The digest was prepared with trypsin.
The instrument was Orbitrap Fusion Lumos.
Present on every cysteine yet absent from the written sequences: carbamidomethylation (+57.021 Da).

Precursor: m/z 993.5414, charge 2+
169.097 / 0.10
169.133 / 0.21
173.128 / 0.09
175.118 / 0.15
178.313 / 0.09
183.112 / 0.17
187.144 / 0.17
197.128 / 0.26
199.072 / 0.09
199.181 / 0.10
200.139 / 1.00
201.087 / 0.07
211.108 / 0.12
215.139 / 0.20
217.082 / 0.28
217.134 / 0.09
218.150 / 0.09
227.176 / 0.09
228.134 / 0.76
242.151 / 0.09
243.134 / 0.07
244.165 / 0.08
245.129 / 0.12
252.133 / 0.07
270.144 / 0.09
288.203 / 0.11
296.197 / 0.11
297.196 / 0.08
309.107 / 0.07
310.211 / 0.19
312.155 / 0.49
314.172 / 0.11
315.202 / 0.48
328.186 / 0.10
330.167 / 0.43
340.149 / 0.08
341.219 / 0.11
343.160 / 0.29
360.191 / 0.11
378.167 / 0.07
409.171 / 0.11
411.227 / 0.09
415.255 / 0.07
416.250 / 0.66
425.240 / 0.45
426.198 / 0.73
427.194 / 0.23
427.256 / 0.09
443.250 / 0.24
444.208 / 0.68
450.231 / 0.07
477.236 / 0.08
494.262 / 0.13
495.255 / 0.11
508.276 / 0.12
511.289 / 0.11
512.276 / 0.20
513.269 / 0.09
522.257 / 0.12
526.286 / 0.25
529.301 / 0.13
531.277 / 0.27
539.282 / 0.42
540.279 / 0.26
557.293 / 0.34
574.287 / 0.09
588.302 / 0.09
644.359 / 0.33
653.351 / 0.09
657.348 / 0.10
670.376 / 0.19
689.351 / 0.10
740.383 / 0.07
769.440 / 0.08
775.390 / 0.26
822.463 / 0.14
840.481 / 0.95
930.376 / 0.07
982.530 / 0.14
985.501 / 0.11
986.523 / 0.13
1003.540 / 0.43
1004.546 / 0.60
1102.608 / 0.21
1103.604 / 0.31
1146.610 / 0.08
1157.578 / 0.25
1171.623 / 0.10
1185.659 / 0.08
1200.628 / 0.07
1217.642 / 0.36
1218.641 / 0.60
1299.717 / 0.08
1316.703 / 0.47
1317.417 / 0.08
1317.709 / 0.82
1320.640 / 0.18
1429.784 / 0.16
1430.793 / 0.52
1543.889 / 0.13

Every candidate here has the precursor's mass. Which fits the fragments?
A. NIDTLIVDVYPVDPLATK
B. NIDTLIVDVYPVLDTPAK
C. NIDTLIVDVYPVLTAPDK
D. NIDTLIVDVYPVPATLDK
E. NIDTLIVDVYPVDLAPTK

Answer: B

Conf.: good
Identified fragments: 200.139 (a2+), 840.481 (y8+), 228.134 (b2+), 426.198 (b4-H2O+), 444.208 (b4+), 416.250 (y4+), 312.155 (IDT-H2O internal), 315.202 (y3+), 1316.703 (y12+), 425.240 (PVLD internal), 1003.540 (y9+), 330.167 (IDT internal), 539.282 (b5-H2O+), 1217.642 (y11+), 557.293 (b5+), 644.359 (y6+), 343.160 (b3+), 217.082 (DT internal), 531.277 (y5+), 197.128 (PV internal), 526.286 (PVLDT internal), 443.250 (IDTL internal), 169.133 (PV-CO internal), 1102.608 (y10+), 215.139 (TL internal), 310.211 (PVL internal), 670.376 (b6+), 187.144 (TL-CO internal), 1429.784 (y13+), 822.463 (y15++), 986.523 (y9-NH3+), 529.301 (a5+), 211.108 (b2-NH3+), 314.172 (VDV internal), 360.191 (VYP internal), 199.181 (LI-CO internal), 169.097 (PA internal), 328.186 (IVD internal), 427.256 (IVDV internal), 218.150 (y2+), 513.269 (y5-H2O+), 653.351 (b6-NH3+), 270.144 (TPA internal), 227.176 (LI internal), 199.072 (DT-H2O internal), 477.236 (VDVY internal), 769.440 (b7+), 1146.610 (b10+), 378.167 (DVY internal), 1200.628 (y11-NH3+), 252.133 (TPA-H2O internal)